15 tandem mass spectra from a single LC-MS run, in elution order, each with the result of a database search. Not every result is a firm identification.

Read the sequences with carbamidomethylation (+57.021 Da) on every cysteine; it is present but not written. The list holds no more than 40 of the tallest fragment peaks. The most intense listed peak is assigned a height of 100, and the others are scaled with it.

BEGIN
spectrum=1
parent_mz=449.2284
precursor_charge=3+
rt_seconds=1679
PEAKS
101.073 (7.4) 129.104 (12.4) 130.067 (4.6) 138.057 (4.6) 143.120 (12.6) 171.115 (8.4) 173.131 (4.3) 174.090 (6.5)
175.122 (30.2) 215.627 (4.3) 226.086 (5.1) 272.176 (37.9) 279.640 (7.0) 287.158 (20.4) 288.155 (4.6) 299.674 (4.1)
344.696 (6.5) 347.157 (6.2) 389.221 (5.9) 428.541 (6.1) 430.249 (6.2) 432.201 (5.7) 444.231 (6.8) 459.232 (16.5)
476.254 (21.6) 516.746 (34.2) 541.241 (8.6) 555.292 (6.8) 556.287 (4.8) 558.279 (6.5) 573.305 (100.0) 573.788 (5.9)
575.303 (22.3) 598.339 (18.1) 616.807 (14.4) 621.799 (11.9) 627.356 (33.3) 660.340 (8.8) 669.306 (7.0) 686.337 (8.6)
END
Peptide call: KWENQSPSVDR
Reliability: very high
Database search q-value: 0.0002 | Protein match: XRE family transcriptional regulator (CKN69_05220, A0A2R8A411) | Stretches of unproven order: K1-E3, V9-D10
Fragment ions: 573.31 is y5+ | 175.12 is y1+ | 476.25 is y4+ | 287.16 is y5++ | 660.34 is y6+ | 686.34 is b5+ | 101.07 is immonium Q | 279.64 is b4++ | 669.31 is b5-NH3+ | 555.29 is y5-H2O+ | 444.23 is b3+ | 558.28 is b4+ | 389.22 is y3+ | 556.29 is y5-NH3+

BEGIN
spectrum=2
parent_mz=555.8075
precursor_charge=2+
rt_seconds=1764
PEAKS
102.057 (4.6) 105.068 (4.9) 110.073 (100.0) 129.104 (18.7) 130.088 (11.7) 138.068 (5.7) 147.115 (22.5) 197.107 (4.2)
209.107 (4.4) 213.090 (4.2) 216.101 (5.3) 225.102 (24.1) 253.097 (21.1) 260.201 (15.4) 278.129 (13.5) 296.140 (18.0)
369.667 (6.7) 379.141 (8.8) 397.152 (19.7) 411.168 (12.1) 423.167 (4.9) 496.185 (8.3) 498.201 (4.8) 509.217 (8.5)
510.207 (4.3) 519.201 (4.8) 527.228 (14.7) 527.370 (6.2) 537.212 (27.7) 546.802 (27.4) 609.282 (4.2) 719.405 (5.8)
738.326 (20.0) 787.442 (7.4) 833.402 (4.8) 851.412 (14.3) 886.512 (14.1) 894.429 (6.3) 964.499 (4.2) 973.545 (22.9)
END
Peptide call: HSVNGNEILK
Reliability: very high
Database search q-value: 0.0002 | Protein match: GMP synthase [glutamine-hydrolyzing] (guaA, A0A5F0MV55) | Stretches of unproven order: N4-N6
Fragment ions: 110.07 is immonium H | 546.80 is prec-H2O++ | 225.10 is b2+ | 973.55 is y9+ | 147.12 is y1+ | 738.33 is b7+ | 129.10 is y1-H2O+ | 296.14 is b6-H2O++ | 260.20 is y2+ | 851.41 is b8+ | 886.51 is y8+ | 130.09 is y1-NH3+ | 787.44 is y7+ | 369.67 is b7++ | 833.40 is b8-H2O+ | 102.06 is immonium E | 197.11 is a2+ | 609.28 is b6+ | 964.50 is b9+

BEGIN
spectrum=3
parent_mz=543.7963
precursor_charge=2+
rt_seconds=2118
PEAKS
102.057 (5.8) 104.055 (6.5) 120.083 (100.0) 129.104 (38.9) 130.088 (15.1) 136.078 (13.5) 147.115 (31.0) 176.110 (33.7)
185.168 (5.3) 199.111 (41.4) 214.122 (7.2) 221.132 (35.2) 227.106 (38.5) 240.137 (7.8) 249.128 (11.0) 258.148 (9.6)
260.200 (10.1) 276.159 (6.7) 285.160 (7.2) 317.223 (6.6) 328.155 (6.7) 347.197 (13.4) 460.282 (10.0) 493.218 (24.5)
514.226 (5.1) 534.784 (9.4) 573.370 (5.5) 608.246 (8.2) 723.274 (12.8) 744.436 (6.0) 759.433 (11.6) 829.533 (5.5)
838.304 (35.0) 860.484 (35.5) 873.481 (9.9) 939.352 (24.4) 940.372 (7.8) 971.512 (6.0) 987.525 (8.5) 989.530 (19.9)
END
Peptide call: VNEENQLLK
Reliability: high
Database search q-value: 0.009 | Stretches of unproven order: E4-L7
Fragment ions: 129.10 is y1-H2O+ | 147.12 is y1+ | 130.09 is y1-NH3+ | 260.20 is y2+ | 873.48 is y7+ | 987.53 is y8+ | 214.12 is b2+ | 744.44 is y6+ | 102.06 is immonium E

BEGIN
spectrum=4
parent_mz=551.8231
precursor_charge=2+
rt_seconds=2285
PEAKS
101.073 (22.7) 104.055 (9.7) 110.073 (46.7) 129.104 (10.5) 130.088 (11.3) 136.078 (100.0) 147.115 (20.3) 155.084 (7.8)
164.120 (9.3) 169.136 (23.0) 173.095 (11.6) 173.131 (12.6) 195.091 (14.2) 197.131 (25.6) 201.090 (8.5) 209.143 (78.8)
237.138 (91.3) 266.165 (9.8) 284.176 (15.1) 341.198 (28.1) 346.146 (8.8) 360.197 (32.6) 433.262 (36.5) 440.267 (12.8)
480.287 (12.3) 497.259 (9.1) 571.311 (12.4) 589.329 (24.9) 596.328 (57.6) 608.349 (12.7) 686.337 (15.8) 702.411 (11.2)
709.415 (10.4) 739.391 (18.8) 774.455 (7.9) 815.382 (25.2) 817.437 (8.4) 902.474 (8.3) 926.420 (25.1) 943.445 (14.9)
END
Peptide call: SIQTAVLTNR
Reliability: low
Fragment ions: 173.13 is a2+ | 774.46 is y7+

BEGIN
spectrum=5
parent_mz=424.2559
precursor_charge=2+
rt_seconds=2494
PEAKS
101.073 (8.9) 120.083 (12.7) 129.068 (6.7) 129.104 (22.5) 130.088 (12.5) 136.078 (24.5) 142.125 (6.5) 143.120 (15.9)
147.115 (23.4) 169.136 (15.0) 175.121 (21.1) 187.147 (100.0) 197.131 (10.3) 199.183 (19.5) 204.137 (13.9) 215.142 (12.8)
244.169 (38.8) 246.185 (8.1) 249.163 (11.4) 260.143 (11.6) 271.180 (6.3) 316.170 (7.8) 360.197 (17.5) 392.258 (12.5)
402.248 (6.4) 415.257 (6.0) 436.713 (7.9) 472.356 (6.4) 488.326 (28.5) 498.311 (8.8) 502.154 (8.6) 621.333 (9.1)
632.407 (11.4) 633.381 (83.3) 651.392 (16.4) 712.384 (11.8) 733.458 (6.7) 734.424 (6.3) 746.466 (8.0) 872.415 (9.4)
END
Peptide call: M[Oxidation]DIIIVK
Reliability: moderate
Fragment ions: 147.12 is y1+ | 130.09 is y1-NH3+ | 246.19 is y2+ | 472.36 is y4+

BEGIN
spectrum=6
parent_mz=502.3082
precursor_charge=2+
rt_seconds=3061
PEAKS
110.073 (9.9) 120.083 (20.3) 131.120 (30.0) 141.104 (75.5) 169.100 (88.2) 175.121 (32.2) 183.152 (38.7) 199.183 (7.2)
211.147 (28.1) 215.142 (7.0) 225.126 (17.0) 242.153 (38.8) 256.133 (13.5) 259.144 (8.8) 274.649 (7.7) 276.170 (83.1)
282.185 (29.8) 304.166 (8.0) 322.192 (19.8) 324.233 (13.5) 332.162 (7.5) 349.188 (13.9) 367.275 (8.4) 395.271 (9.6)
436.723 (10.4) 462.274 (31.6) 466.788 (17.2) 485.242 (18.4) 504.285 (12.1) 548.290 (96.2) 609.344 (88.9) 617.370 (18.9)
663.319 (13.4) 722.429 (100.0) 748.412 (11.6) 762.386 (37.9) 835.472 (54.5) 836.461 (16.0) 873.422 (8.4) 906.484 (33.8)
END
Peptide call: APILFISSR
Reliability: very high
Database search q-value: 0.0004 | Protein match: DNA-binding response regulator (CKN69_08240, A0A2R7ZZC3) | Stretches of unproven order: none
Fragment ions: 722.43 is y6+ | 609.34 is y5+ | 169.10 is b2+ | 141.10 is a2+ | 183.15 is internal PI-CO | 175.12 is y1+ | 462.27 is y4+ | 282.19 is b3+ | 211.15 is internal PI | 120.08 is immonium F | 466.79 is y8++ | 349.19 is y3+ | 324.23 is internal PIL | 395.27 is b4+ | 367.28 is a4+ | 332.16 is y3-NH3+

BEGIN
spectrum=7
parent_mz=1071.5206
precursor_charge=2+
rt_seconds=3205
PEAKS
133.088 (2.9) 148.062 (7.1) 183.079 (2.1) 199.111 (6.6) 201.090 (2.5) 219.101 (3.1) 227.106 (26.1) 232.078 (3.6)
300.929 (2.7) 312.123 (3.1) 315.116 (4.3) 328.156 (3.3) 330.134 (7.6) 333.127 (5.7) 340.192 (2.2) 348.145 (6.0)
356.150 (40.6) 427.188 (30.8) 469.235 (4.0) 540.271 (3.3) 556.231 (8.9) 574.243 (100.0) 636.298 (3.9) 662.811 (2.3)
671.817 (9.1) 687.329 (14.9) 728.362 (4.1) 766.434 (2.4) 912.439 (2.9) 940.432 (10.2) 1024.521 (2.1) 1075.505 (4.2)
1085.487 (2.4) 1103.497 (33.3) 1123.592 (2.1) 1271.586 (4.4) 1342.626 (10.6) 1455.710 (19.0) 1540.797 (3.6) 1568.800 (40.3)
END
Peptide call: CATIVEEHYPAALLPEEAE
Reliability: very high
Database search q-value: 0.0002 | Protein match: Isoleucine--tRNA ligase (ileS, A0AAW8R899) | Stretches of unproven order: C1-A2, I4-H8, P10-A11, P15-E16
Fragment ions: 574.24 is y5+ | 356.15 is internal PEE | 1568.80 is b14+ | 1103.50 is b9+ | 427.19 is internal PEEA | 227.11 is internal PE | 1455.71 is b13+ | 687.33 is y6+ | 1342.63 is b12+ | 940.43 is b8+ | 671.82 is b12++ | 556.23 is y5-H2O+ | 330.13 is y3-H2O+ | 148.06 is y1+ | 199.11 is internal PE-CO | 348.15 is y3+ | 333.13 is b3+ | 1271.59 is b11+ | 315.12 is b3-H2O+ | 1075.51 is a9+ | 728.36 is b13++ | 469.24 is internal LPEE | 636.30 is b11++ | 1540.80 is a14+ | 232.08 is b2+ | 219.10 is y2+ | 912.44 is a8+ | 201.09 is y2-H2O+ | 1085.49 is b9-H2O+ | 662.81 is b12-H2O++ | 340.19 is internal LPE

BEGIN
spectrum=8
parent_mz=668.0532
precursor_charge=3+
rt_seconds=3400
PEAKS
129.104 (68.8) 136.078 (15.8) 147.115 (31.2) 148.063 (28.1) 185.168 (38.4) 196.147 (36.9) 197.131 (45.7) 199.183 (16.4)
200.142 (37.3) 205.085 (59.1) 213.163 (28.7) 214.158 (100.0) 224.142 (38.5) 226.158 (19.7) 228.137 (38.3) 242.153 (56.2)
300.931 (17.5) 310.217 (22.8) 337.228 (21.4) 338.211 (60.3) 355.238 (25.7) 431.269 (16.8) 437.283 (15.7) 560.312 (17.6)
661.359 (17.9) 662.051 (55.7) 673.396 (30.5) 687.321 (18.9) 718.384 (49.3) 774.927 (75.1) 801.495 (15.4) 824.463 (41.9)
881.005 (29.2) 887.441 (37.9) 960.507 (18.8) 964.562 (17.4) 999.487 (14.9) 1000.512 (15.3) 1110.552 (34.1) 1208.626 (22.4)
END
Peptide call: QLIVLNLDEYKLENGLK
Reliability: very high
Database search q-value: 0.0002 | Stretches of unproven order: Q1-L2, D8-E9, N14-L16
Fragment ions: 214.16 is a2+ | 774.93 is y13++ | 129.10 is y1-H2O+ | 338.21 is b3-NH3+ | 242.15 is b2+ | 662.05 is prec-H2O+++ | 718.38 is y12++ | 824.46 is y14++ | 224.14 is b2-H2O+ | 185.17 is internal IV-CO | 228.14 is internal LN | 200.14 is internal LN-CO | 147.12 is y1+ | 673.40 is y6+ | 881.01 is y15++ | 213.16 is internal IV | 355.24 is b3+ | 1208.63 is y10+ | 337.23 is b3-H2O+ | 661.36 is y11++ | 560.31 is y5+ | 964.56 is y8+ | 431.27 is y4+ | 136.08 is immonium Y | 437.28 is b4-NH3+ | 801.50 is y7+

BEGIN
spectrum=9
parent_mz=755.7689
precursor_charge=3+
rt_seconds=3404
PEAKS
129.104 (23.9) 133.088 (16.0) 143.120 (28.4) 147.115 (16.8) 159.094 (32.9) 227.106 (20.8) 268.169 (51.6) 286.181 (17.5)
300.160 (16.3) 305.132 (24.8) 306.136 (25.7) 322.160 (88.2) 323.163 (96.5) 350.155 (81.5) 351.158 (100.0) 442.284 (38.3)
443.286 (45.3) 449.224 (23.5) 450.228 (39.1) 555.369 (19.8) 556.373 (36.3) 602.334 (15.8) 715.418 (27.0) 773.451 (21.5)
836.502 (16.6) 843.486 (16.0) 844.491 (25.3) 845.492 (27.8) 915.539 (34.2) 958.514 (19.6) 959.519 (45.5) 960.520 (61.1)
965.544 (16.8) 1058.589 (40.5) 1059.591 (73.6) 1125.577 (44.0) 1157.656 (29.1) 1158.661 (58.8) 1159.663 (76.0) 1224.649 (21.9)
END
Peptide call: GIPEAQIKPTAMISLINNVQK
Reliability: high
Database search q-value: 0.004 | Stretches of unproven order: G1-P3, E4-A11, M12-I13, S14-L15, N17-Q20
Fragment ions: 1159.66 is y10+ | 268.17 is b3+ | 915.54 is y8+ | 143.12 is a2+ | 715.42 is y6+ | 129.10 is y1-H2O+ | 147.12 is y1+ | 602.33 is y5+
Probably mixed in: ATIVCEASLSLFAK (2+, m/z 755.41): 286.18 is b3+ | 836.50 is y8+ | 965.54 is y9+ | 1125.58 is y10+ | 1224.65 is y11+

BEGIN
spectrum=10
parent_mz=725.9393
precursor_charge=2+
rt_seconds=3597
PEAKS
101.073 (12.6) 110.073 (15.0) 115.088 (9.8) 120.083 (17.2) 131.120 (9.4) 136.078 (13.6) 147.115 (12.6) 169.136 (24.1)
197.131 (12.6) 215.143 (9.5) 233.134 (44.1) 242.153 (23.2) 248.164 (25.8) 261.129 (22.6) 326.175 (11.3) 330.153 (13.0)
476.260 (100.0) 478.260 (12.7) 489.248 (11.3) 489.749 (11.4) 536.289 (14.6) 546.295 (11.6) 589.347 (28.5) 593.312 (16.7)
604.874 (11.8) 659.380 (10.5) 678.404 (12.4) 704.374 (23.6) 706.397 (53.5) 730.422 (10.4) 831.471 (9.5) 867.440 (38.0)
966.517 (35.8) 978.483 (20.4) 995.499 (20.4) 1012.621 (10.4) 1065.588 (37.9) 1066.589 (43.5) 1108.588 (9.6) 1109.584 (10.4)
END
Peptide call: ELPVEVAIVSGLPK
Reliability: low
Fragment ions: 147.12 is y1+ | 604.87 is y12++ | 1012.62 is y10+ | 215.14 is a2+

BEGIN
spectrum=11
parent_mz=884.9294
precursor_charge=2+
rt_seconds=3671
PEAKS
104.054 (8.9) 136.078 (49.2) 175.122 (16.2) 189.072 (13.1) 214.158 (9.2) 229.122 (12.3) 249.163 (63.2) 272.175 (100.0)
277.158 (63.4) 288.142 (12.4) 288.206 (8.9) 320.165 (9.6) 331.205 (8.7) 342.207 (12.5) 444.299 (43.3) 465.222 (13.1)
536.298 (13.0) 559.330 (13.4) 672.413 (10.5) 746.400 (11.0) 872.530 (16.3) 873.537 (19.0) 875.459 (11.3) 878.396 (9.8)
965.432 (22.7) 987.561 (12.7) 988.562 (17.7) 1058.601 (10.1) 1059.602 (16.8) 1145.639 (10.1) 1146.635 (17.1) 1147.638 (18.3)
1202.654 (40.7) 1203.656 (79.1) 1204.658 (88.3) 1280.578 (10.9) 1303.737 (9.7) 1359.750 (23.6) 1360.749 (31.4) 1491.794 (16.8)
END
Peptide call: IDIFTDVSGMMTADPR
Reliability: high
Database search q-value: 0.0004 | Stretches of unproven order: I1-D2, T5-V7, G9-D14
Fragment ions: 272.18 is y2+ | 965.43 is y9+ | 175.12 is y1+ | 342.21 is b3+ | 229.12 is b2+ | 1280.58 is y12+ | 878.40 is y8+ | 104.05 is immonium M
Probably mixed in: YLMGVGSADSLIDGVIR (2+, m/z 883.47): 277.16 is b2+ | 288.21 is y2+ | 444.30 is y4+ | 465.22 is b4+ | 559.33 is y5+ | 672.41 is y6+ | 872.53 is y8+ | 987.56 is y9+ | 1058.60 is y10+ | 1145.64 is y11+ | 1202.65 is y12+

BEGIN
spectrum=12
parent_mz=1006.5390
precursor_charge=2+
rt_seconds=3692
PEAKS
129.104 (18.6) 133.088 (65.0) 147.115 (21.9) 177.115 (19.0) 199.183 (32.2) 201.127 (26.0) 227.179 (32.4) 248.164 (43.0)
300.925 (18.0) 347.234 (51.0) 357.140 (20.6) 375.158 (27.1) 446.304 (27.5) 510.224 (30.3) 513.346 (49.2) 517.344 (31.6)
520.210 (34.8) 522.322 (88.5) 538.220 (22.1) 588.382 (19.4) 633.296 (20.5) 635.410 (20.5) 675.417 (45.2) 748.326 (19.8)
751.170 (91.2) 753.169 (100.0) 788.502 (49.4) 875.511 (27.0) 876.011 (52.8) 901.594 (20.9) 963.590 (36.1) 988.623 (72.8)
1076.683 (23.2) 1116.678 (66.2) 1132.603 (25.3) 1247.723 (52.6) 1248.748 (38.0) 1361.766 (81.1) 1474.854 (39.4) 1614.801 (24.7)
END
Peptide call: ATDSYLNMQSILSAAVVTK
Reliability: very high
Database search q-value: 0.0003 | Stretches of unproven order: A1-S4
Fragment ions: 1361.77 is y13+ | 988.62 is y10+ | 1116.68 is y11+ | 1247.72 is y12+ | 347.23 is y3+ | 788.50 is y8+ | 675.42 is y7+ | 248.16 is y2+ | 1474.85 is y14+ | 520.21 is b5-H2O+ | 227.18 is internal IL | 199.18 is internal IL-CO | 517.34 is y5+ | 510.22 is a5+ | 446.30 is y4+ | 375.16 is b4+ | 201.13 is internal SI | 538.22 is b5+ | 147.12 is y1+ | 901.59 is y9+ | 633.30 is b6-H2O+ | 748.33 is b7-NH3+ | 588.38 is y6+ | 129.10 is y1-H2O+

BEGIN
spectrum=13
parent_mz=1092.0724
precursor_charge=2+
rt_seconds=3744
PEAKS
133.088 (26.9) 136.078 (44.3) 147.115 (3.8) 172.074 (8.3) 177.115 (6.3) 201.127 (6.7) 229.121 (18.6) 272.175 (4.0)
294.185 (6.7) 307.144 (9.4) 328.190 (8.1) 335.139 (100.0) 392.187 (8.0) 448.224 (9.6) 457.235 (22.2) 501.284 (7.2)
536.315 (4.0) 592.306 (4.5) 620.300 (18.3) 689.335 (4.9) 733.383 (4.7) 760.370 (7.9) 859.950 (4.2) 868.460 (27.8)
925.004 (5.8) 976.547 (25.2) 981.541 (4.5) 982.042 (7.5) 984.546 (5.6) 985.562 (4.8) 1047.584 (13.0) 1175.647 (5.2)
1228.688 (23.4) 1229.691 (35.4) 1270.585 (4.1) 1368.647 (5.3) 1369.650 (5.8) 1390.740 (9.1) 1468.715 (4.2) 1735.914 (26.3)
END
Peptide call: NGYIPTFSQQAPTLEEIFK
Reliability: very high
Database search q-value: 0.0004 | Stretches of unproven order: N1-G2, P5-F7, S8-Q9, P12-E15, E16-I17
Fragment ions: 335.14 is b3+ | 136.08 is immonium Y | 868.46 is y15++ | 1735.91 is y15+ | 976.55 is y8+ | 1047.58 is y9+ | 448.22 is b4+ | 307.14 is a3+ | 1390.74 is y12+ | 172.07 is b2+ | 294.19 is y2+ | 925.00 is y16++ | 1175.65 is y10+ | 689.34 is internal PTFSQQ | 859.95 is y15-NH3++ | 536.32 is y4+ | 147.12 is y1+

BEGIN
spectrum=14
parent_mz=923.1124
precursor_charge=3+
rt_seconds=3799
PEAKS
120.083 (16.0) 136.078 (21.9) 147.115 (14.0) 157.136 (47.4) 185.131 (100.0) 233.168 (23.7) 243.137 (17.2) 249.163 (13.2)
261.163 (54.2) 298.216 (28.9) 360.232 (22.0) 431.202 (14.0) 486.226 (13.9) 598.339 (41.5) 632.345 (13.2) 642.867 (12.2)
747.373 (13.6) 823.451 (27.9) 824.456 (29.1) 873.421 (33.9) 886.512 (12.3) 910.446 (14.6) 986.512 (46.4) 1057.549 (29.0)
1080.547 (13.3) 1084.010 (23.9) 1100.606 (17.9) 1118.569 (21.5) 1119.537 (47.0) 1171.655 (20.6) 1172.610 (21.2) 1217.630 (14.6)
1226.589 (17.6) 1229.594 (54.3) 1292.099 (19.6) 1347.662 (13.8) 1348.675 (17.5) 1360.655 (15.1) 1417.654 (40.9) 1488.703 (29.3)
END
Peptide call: IAMDVASSEFYDKETGLYDLASEGR
Reliability: high
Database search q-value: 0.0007 | Protein match: Enolase (eno, A0A2R7ZY60) | Stretches of unproven order: I1-A2, M3-D4, S7-T15, G16-L17, L20-R25
Fragment ions: 185.13 is b2+ | 157.14 is a2+ | 1119.54 is y20++ | 1084.01 is y19++ | 136.08 is immonium Y | 1292.10 is y23++ | 120.08 is immonium F | 910.45 is y8+ | 431.20 is b4+ | 747.37 is y7+ | 1080.55 is y10+ | 632.35 is y6+

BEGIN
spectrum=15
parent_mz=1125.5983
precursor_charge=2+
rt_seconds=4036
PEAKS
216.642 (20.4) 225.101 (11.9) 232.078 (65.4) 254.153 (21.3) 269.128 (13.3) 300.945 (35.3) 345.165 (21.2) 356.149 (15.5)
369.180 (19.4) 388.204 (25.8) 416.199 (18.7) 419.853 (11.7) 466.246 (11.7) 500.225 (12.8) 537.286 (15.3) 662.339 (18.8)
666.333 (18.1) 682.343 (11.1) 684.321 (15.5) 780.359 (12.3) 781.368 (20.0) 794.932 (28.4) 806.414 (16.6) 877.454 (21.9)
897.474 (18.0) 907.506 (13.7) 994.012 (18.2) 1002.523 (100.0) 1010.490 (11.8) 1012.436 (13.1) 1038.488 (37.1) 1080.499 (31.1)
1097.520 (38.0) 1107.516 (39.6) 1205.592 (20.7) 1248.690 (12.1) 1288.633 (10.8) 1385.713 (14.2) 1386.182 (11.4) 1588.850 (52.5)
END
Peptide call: VFPNGFPQDLLDKIEAFSGR
Reliability: high
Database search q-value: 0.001 | Protein match: Phosphopentomutase (deoB, A0A4R9CID2) | Stretches of unproven order: V1-F2, P3-F6, P7-D9, L10-D12, K13-I14, F17-R20
Fragment ions: 1002.52 is y18++ | 1588.85 is y14+ | 794.93 is y14++ | 662.34 is b6+ | 416.20 is internal FPNG | 994.01 is y18-NH3++ | 666.33 is y6+ | 537.29 is y5+ | 907.51 is y8+ | 269.13 is internal PNG | 1248.69 is y11+ | 466.25 is y4+

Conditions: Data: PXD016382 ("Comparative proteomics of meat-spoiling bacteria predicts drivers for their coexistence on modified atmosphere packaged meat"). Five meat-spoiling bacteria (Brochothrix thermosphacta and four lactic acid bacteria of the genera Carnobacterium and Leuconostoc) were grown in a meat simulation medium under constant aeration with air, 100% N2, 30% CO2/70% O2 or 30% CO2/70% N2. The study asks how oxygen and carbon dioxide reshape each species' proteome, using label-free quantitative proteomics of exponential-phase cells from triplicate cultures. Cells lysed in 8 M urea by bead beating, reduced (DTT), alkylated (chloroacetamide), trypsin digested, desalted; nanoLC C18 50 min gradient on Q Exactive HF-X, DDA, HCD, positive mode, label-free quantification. Recorded for this sample: material: bacterial cells; medium: meat simulation medium; time: exponential growth phase. Proteolytic enzyme: trypsin. For these measurements the instrument was Q Exactive HF-X and fragmentation was done by HCD.